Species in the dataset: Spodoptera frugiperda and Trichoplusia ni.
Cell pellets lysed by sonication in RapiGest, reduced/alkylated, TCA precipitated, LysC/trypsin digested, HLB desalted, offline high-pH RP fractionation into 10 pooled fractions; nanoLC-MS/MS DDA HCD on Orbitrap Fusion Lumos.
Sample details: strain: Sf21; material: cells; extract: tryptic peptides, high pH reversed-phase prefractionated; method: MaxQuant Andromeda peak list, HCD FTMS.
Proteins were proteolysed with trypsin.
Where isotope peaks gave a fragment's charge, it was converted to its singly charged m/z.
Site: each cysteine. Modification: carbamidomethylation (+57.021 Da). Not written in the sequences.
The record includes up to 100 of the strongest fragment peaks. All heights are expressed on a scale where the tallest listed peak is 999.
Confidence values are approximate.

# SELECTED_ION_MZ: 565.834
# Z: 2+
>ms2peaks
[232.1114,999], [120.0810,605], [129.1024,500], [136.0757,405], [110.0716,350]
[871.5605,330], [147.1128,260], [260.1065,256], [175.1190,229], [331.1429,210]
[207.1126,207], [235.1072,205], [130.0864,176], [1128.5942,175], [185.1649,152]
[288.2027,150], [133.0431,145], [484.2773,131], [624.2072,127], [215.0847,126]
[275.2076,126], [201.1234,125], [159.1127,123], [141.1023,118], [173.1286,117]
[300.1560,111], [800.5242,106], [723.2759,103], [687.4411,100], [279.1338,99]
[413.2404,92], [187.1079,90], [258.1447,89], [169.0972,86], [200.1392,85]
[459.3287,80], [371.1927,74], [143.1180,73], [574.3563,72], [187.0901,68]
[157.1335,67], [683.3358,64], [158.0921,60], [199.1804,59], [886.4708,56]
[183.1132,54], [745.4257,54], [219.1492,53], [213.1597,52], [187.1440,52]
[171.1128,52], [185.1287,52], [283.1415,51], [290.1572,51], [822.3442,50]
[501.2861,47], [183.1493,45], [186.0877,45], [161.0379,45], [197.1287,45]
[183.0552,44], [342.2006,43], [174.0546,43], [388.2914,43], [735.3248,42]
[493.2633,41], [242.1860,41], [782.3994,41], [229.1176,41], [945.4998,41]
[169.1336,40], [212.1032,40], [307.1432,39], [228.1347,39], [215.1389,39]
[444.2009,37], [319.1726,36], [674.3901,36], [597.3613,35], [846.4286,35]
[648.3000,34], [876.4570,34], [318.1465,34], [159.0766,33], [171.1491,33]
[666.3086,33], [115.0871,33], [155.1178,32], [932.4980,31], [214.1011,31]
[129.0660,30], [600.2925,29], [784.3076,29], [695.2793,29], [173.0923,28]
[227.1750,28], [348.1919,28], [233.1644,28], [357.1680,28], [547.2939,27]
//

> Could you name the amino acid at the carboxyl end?
Lysine (K).

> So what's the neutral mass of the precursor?
It comes to 1129.653 Da, via (m/z − 1.00728) × 2.

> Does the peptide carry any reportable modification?
None.

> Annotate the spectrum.
y1 +K at 147.1128, y2 +K at 275.2076, y3 +L at 388.2914, y4 +A at 459.3287, y5 +D at 574.3563, y6 +L at 687.4411, y7 +L at 800.5242, y8 +A at 871.5605, b2 +CV at 260.1065, b3 +A at 331.1429, y1-H2O at 129.1024, y1-NH3 at 130.0864, a1 at 133.0431, a2 at 232.1114, internal-LDA at 300.1560, internal-LLD at 342.2006, internal-ALLD at 413.2404

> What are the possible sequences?
CVALLDALKK, probability 99%

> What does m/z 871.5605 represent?
At m/z 871.5605 the ion is y8, which denotes the last 8 residues (ALLDALKK), charge 1+.

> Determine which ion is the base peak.
It is a2 at m/z 232.1114: the first 2 residues (CV), charge 1+, minus CO.

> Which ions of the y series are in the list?
y1, y2, y3, y4, y5, y6, y7 and y8.